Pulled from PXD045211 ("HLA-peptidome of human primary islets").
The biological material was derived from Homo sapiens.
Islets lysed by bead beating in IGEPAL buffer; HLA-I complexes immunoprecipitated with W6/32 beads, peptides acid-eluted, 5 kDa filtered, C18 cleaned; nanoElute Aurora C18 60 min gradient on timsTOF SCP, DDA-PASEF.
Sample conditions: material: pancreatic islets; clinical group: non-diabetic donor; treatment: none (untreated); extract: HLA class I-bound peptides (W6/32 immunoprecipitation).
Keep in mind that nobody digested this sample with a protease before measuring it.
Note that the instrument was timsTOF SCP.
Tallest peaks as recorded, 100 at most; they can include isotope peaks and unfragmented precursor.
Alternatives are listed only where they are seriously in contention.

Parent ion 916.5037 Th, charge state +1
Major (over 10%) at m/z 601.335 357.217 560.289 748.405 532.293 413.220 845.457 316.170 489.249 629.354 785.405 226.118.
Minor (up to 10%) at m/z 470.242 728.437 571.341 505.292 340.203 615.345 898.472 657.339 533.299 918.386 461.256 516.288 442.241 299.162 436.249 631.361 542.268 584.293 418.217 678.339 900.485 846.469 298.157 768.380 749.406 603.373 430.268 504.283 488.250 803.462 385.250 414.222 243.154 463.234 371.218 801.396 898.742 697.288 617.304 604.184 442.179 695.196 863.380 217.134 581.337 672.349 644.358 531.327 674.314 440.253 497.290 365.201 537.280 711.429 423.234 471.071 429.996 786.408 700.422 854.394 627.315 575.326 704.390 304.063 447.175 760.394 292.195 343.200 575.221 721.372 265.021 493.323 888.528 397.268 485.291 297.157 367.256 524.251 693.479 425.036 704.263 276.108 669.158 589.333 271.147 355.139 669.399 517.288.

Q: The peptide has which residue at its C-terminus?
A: Residue: leucine or isoleucine (L/I).

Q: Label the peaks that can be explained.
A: 357.217 (y3); 504.283 (y4); 601.335 (y5); 748.405 (y6); 845.457 (y7); 316.170 (b3); 413.220 (b4); 560.289 (b5); 657.339 (b6); 785.405 (b7); 768.380 (b7-NH3); 532.293 (a5); 629.354 (a6); 226.118 (int PQ); 470.242 (int PFPQ); 489.249 (int PFPF); 414.222 (b4 iso1); 533.299 (a5 iso1); 749.406 (y6 iso1); 786.408 (b7 iso1); 846.469 (y7 iso1)

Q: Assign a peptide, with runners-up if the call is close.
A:
* APFPFPQL | 99%

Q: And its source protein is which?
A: TBC1 domain family member 30 (TBC1D30, Q9Y2I9), residues 515 to 522.

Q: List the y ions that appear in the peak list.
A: y3, y4, y5, y6 and y7.